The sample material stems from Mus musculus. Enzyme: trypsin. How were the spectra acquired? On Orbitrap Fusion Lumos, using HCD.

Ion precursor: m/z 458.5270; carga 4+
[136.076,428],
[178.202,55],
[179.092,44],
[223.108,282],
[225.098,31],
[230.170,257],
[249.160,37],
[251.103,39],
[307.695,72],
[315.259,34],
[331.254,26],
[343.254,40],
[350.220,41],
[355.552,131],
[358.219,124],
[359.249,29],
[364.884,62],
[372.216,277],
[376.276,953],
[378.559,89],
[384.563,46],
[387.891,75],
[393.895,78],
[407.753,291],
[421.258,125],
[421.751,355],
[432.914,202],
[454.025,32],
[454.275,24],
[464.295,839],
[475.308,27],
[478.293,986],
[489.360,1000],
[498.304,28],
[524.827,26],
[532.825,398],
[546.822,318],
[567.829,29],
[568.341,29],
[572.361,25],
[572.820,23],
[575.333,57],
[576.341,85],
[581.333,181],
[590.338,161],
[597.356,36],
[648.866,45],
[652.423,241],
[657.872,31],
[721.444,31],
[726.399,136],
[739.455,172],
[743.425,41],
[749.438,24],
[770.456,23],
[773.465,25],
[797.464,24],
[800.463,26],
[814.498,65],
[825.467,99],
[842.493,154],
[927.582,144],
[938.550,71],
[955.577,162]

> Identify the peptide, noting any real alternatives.
[TMT6plex]-IDREVLHSYLK[TMT6plex]
Posterior probability: 0.99

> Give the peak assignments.
136.076 Imm-Y
223.108 internal-SY-CO
225.098 internal-HS
230.170 tag ion
251.103 internal-SY
307.695 b3^2
315.259 a1
343.254 b1
350.220 internal-VLH
359.249 y1-NH3
364.884 b7^3
372.216 b4^2
376.276 y1
393.895 b8^3
421.751 b5^2
454.025 precursor-H2O^4
454.275 precursor-NH3^4
478.293 b6^2
489.360 y2
498.304 internal-REVL
546.822 b7^2
581.333 b8-H2O^2
590.338 b8^2
597.356 b3-NH3
652.423 y3
721.444 y4-H2O
726.399 b4-NH3
739.455 y4
743.425 b4
814.498 a5
825.467 b5-NH3
842.493 b5
927.582 a6
938.550 b6-NH3
955.577 b6

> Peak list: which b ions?
b1, b3, b4, b5, b6, b7 and b8.